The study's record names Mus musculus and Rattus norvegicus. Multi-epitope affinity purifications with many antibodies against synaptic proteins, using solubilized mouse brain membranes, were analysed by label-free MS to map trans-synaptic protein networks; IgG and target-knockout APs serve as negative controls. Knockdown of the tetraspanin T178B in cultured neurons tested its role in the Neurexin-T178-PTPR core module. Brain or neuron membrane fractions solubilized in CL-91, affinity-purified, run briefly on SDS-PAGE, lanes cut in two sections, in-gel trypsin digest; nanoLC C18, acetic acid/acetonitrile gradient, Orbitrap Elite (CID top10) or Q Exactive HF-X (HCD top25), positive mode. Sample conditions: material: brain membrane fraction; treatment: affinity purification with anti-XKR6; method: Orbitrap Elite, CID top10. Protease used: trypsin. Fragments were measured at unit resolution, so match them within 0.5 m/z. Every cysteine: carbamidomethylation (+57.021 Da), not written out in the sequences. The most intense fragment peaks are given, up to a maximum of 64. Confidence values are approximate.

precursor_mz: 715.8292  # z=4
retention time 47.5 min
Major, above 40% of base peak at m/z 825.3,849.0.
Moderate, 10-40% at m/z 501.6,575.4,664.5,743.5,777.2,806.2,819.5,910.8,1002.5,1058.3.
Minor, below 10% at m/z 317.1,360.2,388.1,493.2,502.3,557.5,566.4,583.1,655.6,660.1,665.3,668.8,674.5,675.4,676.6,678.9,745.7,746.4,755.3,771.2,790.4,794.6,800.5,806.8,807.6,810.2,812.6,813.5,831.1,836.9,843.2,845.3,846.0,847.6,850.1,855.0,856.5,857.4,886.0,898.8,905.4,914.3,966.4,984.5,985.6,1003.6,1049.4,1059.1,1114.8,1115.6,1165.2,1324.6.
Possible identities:
- MGQAGSTISNSHAQPFD[-18.0106]FPDDSQNAKK (leaning, 70%)
- MGQAGSTIS[-18.0106]NSHAQPFDFPDDSQNAKK (doubtful, 10%)
Protein: Gap junction alpha-1 protein (Gja1, P23242)
Position in protein: 320-346
Measured neutral mass: 2859.288 Da
Assignments (top candidate): 825.3 -> y23+++; 849.0 -> y24+++; 910.8 -> y26+++; 575.4 -> y10++; 806.2 -> y22+++; 777.2 -> y21+++; 743.5 -> y20+++; 1058.3 -> y19++; 501.6 -> y9++; 1002.5 -> y9; 905.4 -> y8; 856.5 -> b17++; 1003.6 -> y9 13C; 675.4 -> y6; 790.4 -> y7; 1114.8 -> y20++; 317.1 -> b3; 388.1 -> b4; 810.2 -> y14++; 746.4 -> b8; 984.5 -> y9-H2O; 1165.2 -> y21++